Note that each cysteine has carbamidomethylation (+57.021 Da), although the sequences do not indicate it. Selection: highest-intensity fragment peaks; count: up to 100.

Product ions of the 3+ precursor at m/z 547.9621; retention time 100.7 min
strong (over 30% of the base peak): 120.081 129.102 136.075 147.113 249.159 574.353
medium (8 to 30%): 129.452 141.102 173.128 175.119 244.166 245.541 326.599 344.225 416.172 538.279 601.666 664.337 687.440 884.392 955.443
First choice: MFHPIEEALDALKK (prob. 90%)
Elemental formula: C75H120N18O21S; Calculated mass: 1640.8596 Da; Matched intensity: 51%; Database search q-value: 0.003; Protein match: Riboflavin biosynthesis protein RibBA (ribBA, A0ABM5LY42); Residues: 1-14; Protein's organism: Bacillus atrophaeus; Stretches of unproven order: M1-H3, P4-E7, D10-K13
Peaks accounted for:
- immonium F, 120.081
- y1-H2O, 129.102
- y1, 147.113
- y6^2, 344.225
- b3, 416.172
- y5, 574.353
- y6, 687.440
- b7, 884.392
- b8, 955.443

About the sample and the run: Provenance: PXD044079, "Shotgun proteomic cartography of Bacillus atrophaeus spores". The sample is from Bacillus atrophaeus ATCC 9372. Experimental condition: strain: ATCC 9372; material: spores; extract: SDS-PAGE single band, trypsin digest. The peptides come from proteins digested with trypsin. Instrument: Q Exactive HF.